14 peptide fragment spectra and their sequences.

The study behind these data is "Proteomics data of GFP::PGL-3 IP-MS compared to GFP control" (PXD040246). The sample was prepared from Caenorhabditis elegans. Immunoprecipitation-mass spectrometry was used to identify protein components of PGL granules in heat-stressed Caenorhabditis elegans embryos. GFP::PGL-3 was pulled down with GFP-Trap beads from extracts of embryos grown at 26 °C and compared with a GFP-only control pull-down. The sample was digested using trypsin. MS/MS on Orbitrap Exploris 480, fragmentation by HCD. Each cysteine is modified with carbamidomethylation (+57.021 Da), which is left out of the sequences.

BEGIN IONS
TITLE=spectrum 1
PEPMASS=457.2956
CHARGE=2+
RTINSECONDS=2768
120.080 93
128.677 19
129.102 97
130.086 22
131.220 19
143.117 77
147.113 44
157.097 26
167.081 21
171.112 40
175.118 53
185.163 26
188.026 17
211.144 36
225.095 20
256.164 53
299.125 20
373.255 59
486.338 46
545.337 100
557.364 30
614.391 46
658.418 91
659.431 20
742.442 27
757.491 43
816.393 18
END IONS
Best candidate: GVVLGLLSR, very strong
Modifications: none
Error: +1.1 ppm
Matched intensity: 40%
Bonds covered: 4 of 8
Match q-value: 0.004
Peak identities:
545.337	y5
129.102	a2
658.418	y6
256.164	b3
175.118	y1
757.491	y7
157.097	b2

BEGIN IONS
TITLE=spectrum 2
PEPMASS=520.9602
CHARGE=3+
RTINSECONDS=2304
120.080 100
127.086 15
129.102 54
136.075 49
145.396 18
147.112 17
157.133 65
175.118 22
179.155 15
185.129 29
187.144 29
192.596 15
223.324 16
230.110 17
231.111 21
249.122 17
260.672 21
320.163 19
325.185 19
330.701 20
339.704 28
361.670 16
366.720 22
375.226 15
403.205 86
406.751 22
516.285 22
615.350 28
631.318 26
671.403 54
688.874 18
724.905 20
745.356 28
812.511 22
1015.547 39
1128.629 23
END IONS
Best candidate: IAFTLSQEPIADKK, strong
Modifications: none
Error: +1.8 ppm
Matched intensity: 43%
Bonds covered: 6 of 13
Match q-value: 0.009
Peak identities:
120.080	immonium F
157.133	a2
129.102	y1-H2O
671.403	y6
1015.547	y9
185.129	b2
615.350	y11(2+)
1128.629	y10
320.163	internal-AFT
688.874	y12(2+)
147.112	y1

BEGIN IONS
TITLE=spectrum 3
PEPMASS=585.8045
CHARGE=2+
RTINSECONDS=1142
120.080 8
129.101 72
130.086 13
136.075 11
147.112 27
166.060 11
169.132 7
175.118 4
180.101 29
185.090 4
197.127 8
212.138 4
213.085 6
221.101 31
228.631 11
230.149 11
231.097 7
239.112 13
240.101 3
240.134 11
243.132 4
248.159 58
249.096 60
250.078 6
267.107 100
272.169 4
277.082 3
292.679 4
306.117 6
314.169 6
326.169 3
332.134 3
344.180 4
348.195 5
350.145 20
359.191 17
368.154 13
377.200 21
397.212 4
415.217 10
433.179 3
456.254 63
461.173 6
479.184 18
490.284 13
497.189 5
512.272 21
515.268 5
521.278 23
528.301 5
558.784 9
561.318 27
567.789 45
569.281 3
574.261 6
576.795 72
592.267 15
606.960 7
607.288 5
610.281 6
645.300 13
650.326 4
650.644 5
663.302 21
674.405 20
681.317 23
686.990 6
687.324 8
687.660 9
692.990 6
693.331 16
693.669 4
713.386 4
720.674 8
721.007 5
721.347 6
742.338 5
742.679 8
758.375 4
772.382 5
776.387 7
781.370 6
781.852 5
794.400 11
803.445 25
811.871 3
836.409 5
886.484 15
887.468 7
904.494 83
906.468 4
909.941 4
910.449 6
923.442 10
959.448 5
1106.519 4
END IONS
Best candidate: EHTELAIETK, very strong
Modifications: none
Error: +1.4 ppm
Matched intensity: 64%
Bonds covered: 9 of 9
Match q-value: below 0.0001
Peak identities:
267.107	b2
904.494	y8
129.101	y1-H2O
576.795	p-H2O(2+)
249.096	b2-H2O
248.159	y2
147.112	y1
561.318	y5
803.445	y7
521.278	y9(2+)
681.317	b6
512.272	y9-H2O(2+)
377.200	y3
663.302	b6-H2O
350.145	b3-H2O
674.405	y6
479.184	b4-H2O
359.191	y3-H2O
592.267	b5-H2O
886.484	y8-H2O
490.284	y4
368.154	b3
239.112	a2
130.086	y1-NH3
230.149	y2-H2O
794.400	b7
415.217	internal-TELA
923.442	b8
776.387	b7-H2O
887.468	y8-NH3
231.097	internal-TE
610.281	b5
314.169	internal-ELA
213.085	internal-TE-H2O
243.132	internal-EL
344.180	internal-TEL
326.169	internal-TEL-H2O

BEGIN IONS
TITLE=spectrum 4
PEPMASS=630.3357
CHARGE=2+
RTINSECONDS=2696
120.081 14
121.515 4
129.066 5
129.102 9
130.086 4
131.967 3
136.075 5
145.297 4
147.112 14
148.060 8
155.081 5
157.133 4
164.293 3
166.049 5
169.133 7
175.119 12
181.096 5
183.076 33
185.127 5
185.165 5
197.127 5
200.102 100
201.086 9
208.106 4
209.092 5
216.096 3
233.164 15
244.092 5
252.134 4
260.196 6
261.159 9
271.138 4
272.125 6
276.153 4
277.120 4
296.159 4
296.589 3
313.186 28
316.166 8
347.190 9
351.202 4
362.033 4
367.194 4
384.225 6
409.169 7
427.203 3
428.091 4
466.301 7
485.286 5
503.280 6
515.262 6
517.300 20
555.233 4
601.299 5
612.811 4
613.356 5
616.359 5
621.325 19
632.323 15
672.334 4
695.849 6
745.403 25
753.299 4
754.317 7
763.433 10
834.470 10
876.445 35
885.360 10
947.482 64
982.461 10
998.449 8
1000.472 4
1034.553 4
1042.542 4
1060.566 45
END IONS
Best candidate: AQLAMLDGLAEK, very strong
Modifications: none
Error: -1.8 ppm
Matched intensity: 61%
Bonds covered: 9 of 11
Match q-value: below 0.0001
Peak identities:
200.102	b2
947.482	y9
1060.566	y10
876.445	y8
183.076	b2-NH3
313.186	b3
745.403	y7
517.300	y5
621.325	p-H2O(2+)
632.323	y6
147.112	y1
347.190	y3
129.102	y1-H2O
201.086	internal-AE
316.166	internal-LAM
384.225	b4
515.262	b5
185.127	internal-LA
130.086	y1-NH3
296.159	b3-NH3
157.133	internal-LA-CO
367.194	b4-NH3
276.153	y2

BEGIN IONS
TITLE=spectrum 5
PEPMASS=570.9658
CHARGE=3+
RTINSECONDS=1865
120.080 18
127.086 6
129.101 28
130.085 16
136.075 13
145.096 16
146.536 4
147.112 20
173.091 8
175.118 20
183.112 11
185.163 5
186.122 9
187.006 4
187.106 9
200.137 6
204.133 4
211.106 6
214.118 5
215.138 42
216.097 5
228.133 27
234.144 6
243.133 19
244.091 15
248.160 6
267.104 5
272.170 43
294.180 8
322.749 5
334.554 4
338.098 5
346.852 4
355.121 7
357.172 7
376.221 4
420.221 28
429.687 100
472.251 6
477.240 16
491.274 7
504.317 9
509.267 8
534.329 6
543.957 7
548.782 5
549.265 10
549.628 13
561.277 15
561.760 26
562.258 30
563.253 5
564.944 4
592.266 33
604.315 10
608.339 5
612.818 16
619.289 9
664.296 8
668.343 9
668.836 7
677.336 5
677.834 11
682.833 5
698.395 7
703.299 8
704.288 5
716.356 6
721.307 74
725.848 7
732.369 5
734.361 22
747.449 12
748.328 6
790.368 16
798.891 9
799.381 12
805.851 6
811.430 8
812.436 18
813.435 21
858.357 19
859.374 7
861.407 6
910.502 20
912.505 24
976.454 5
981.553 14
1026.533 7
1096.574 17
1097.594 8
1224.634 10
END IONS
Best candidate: SRLDM[Oxidation]LENKVNFTK, strong
Modifications: oxidation on M5
Error: -0.9 ppm
Matched intensity: 14%
Bonds covered: 10 of 13
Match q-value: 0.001
Peak identities:
129.101	y1-H2O
147.112	y1
812.436	y13(2+)
120.080	immonium F
130.085	y1-NH3
549.628	p-CH4SO(3+)
677.834	y11(2+)
619.289	b5
509.267	y4
668.836	y11-H2O(2+)
472.251	b4
248.160	y2
861.407	b7
732.369	b6
608.339	y5

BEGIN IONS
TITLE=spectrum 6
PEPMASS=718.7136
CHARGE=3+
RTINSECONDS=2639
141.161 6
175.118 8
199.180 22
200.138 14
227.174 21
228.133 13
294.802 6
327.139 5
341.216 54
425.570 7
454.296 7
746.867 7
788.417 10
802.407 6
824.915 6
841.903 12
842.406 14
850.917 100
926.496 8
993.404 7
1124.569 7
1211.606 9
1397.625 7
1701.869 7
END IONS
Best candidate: ILNIPGTSFSQAHSEAVLNR, strong
Modifications: none
Error: -1.8 ppm
Matched intensity: 83%
Bonds covered: 7 of 19
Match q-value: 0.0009
Peak identities:
850.917	y16(2+)
341.216	b3
199.180	a2
227.174	b2
200.138	internal-LN-CO
842.406	y16-NH3(2+)
228.133	internal-LN
841.903	y16-H2O(2+)
788.417	y7
1211.606	y11
926.496	b9-NH3
175.118	y1
454.296	b4
1124.569	y10

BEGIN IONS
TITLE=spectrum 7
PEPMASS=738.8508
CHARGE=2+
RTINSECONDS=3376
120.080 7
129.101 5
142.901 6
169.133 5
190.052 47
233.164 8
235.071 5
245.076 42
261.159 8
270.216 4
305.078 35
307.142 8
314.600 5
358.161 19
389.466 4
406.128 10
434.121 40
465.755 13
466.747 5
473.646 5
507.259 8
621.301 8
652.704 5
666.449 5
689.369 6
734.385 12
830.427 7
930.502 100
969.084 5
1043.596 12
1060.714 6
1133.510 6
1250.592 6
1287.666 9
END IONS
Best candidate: [Acetyl]-M[Oxidation]DELPVLNSLCK, strong
Modifications: acetylation on the N-terminus and oxidation on M1
Error: -8.8 ppm
Matched intensity: 77%
Bonds covered: 8 of 11
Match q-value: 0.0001
Peak identities:
930.502	y8
190.052	b1
245.076	internal-DE
434.121	b3
305.078	b2
358.161	internal-DEL
465.755	y8(2+)
734.385	y6
1043.596	y9
406.128	a3
1287.666	y11
307.142	y2
621.301	y5
507.259	y4
129.101	y1-H2O

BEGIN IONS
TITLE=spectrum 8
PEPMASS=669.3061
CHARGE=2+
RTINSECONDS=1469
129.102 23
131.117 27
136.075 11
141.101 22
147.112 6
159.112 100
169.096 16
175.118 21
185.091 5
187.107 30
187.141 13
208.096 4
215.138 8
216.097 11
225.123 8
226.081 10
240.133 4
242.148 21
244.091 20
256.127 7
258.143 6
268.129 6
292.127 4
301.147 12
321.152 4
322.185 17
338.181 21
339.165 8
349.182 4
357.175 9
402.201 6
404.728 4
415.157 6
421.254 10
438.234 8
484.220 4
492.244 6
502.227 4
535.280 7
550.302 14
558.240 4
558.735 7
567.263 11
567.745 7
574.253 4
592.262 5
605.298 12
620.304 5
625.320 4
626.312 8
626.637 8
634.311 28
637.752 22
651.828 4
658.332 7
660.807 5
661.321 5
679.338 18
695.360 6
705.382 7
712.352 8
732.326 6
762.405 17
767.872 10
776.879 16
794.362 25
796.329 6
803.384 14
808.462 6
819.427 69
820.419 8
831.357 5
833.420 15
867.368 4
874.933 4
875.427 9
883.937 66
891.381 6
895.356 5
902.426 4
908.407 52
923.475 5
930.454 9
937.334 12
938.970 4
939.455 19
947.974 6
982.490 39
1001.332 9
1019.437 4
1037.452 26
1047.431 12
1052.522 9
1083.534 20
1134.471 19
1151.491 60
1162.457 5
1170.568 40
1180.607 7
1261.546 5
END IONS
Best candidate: SVNENDEEVFR, strong
Modifications: none
Error: +6.1 ppm
Matched intensity: 32%
Bonds covered: 9 of 10
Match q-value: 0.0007
Peak identities:
159.112	a2
1151.491	y9
908.407	y7
187.107	b2
1037.452	y8
794.362	y6
175.118	y1
1134.471	y9-NH3
679.338	y5
322.185	y2
169.096	b2-H2O
550.302	y4
301.147	b3
421.254	y3
891.381	y7-NH3
661.321	y5-H2O
1019.437	y8-H2O

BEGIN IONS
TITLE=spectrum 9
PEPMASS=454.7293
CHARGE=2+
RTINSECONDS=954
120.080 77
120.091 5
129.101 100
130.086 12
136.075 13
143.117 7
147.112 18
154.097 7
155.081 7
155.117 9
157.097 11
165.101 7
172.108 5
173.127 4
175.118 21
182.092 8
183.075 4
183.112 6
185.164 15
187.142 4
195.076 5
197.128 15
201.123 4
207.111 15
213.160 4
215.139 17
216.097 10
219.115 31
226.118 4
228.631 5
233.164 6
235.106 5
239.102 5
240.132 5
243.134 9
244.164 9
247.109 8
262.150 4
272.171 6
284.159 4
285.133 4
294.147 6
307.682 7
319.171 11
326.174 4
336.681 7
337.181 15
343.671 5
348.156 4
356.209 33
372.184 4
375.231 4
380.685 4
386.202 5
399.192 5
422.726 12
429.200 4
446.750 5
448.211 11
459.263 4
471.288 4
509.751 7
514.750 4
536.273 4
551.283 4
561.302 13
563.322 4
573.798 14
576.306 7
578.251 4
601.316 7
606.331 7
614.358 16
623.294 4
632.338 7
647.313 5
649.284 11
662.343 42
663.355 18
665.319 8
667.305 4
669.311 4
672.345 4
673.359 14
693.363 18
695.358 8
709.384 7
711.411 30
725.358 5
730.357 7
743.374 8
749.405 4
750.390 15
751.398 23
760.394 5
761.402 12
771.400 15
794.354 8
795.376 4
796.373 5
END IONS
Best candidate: M[Oxidation]VTLEGSR, very strong
Modifications: oxidation on M1
Error: +0.8 ppm
Matched intensity: 18%
Bonds covered: 7 of 7
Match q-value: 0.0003
Peak identities:
662.343	y6
219.115	a2
175.118	y1
561.302	y5
761.402	y7
422.726	p-CH4SO(2+)
448.211	y4
319.171	y3
216.097	y4-NH3(2+)
247.109	b2
183.112	b2-CH4SO
647.313	b6
262.150	y2
348.156	b3
284.159	b3-CH4SO

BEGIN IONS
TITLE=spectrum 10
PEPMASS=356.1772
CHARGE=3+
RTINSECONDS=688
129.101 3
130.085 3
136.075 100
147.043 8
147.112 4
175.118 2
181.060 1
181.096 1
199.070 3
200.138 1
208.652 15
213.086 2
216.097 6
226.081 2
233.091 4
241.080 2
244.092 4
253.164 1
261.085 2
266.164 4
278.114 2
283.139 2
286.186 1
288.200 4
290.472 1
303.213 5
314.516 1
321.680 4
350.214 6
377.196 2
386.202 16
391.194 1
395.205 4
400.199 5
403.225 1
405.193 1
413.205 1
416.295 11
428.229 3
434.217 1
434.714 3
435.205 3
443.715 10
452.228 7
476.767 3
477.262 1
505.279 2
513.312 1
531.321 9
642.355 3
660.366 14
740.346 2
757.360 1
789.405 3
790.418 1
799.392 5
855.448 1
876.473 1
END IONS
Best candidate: YNEEDIRK, very strong
Modifications: none
Error: +0.6 ppm
Matched intensity: 75%
Bonds covered: 7 of 7
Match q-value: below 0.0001
Peak identities:
136.075	immonium Y
386.202	y6-H2O(2+)
208.652	y3(2+)
660.366	y5
416.295	y3
443.715	y7-NH3(2+)
531.321	y4
452.228	y7(2+)
216.097	internal-NE-CO
303.213	y2
147.112	y1
321.680	y5-H2O(2+)
395.205	y6(2+)
244.092	internal-NE
266.164	y4(2+)
789.405	y6
642.355	y5-H2O
129.101	y1-H2O
130.085	y1-NH3
226.081	internal-NE-H2O
278.114	b2
261.085	b2-NH3
513.312	y4-H2O
286.186	y2-NH3
200.138	y3-NH3(2+)

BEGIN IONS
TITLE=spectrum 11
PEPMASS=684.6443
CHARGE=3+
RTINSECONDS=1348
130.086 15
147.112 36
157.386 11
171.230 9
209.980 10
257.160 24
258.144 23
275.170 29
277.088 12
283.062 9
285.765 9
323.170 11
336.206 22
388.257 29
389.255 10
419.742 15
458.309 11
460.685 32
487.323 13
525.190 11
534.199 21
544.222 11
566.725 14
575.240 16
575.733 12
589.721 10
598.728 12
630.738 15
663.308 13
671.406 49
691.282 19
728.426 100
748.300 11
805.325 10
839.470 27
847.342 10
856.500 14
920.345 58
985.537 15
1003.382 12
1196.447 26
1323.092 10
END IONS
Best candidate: AM[Oxidation]THSFGGDM[Oxidation]EQGPSVIQK, very strong
Modifications: oxidation on M2 and oxidation on M10
Error: +1.1 ppm
Matched intensity: 78%
Bonds covered: 13 of 18
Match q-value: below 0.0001
Peak identities:
728.426	y7
920.345	b9
671.406	y6
147.112	y1
460.685	b9(2+)
275.170	y2
388.257	y3
839.470	y8-NH3
1196.447	b11
257.160	y2-H2O
258.144	y2-NH3
336.206	y6(2+)
534.199	b10(2+)
691.282	b6
985.537	y9
130.086	y1-NH3
419.742	y8-H2O(2+)
856.500	y8
487.323	y4
663.308	p-CH4SO(3+)
598.728	b11(2+)
544.222	b5
525.190	b10-H2O(2+)
748.300	b7
805.325	b8
589.721	b11-H2O(2+)

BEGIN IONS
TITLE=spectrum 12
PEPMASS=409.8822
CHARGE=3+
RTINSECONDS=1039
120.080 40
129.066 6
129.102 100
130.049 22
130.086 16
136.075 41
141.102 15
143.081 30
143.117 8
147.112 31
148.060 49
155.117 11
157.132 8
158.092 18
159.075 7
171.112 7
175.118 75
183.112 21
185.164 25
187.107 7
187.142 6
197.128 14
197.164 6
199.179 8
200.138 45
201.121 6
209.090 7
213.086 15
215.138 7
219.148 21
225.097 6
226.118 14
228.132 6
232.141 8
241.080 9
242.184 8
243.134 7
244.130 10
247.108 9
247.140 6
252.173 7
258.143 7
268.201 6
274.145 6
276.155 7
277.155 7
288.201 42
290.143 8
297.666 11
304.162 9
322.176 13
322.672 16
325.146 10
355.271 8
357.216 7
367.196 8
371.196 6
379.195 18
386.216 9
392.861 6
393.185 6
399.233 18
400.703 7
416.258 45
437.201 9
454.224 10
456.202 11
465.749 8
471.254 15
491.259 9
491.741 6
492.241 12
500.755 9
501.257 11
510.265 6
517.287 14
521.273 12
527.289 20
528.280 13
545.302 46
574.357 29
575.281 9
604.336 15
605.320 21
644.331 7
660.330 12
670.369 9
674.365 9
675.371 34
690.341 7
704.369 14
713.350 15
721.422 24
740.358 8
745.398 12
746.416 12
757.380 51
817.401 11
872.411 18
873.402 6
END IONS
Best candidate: NLKDPDEQLR, very strong
Modifications: none
Error: -0.6 ppm
Matched intensity: 31%
Bonds covered: 8 of 9
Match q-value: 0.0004
Peak identities:
175.118	y1
757.380	y6
545.302	y4
200.138	a2
416.258	y3
288.201	y2
527.289	y4-H2O
158.092	y1-NH3
399.233	y3-NH3
872.411	y7
379.195	y6(2+)
471.254	b4
528.280	y4-NH3
660.330	y5
492.241	y8-NH3(2+)
454.224	b4-NH3
500.755	y8(2+)
740.358	y6-NH3
228.132	b2

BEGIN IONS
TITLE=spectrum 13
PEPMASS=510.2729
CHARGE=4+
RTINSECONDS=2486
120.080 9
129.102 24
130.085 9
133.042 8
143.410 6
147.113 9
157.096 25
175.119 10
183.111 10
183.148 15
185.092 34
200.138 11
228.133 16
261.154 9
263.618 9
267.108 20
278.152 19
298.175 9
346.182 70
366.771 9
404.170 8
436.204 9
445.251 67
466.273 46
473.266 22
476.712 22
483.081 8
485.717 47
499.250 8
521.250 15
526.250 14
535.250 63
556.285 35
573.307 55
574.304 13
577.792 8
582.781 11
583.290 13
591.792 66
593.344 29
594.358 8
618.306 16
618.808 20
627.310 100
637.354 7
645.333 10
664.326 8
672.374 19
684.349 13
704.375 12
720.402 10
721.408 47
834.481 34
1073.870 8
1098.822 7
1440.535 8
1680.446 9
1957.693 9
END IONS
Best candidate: EHHPNFHAVLAIVQVGNR, very strong
Modifications: none
Error: -1.6 ppm
Matched intensity: 59%
Bonds covered: 11 of 17
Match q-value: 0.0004
Peak identities:
627.310	b11(2+)
346.182	y3
445.251	y4
591.792	b10(2+)
535.250	b9(2+)
573.307	y5
485.717	b8(2+)
556.285	y5-NH3
157.096	internal-VG
129.102	internal-VG-CO
476.712	b8-H2O(2+)
618.808	b11-H2O(2+) M+1
267.108	b2
672.374	y6
618.306	b11-H2O(2+)
228.133	internal-VQ
526.250	b9-H2O(2+)
582.781	b10-H2O(2+)
200.138	internal-VQ-CO
175.119	y1
120.080	immonium F
404.170	b3

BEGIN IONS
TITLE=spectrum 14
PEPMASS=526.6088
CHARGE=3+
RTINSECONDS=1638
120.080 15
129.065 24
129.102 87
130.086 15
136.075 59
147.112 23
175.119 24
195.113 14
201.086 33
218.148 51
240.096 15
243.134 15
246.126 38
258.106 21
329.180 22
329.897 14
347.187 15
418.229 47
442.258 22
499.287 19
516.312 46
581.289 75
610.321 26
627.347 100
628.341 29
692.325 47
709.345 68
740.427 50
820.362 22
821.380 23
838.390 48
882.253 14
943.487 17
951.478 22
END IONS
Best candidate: KIAEGQLEQYAEAK, very strong
Modifications: none
Error: -3.2 ppm
Matched intensity: 78%
Bonds covered: 10 of 13
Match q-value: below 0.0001
Peak identities:
627.347	b6
129.102	y1-H2O
581.289	y5
709.345	y6
136.075	immonium Y
218.148	y2
740.427	b7
838.390	y7
418.229	y4
692.325	y6-NH3
201.086	internal-AE
610.321	b6-NH3
821.380	y7-NH3
147.112	y1
329.180	y3-H2O
442.258	b4
951.478	y8
258.106	internal-EQ
499.287	b5
240.096	internal-EQ-H2O
130.086	y1-NH3
347.187	y3
243.134	internal-LE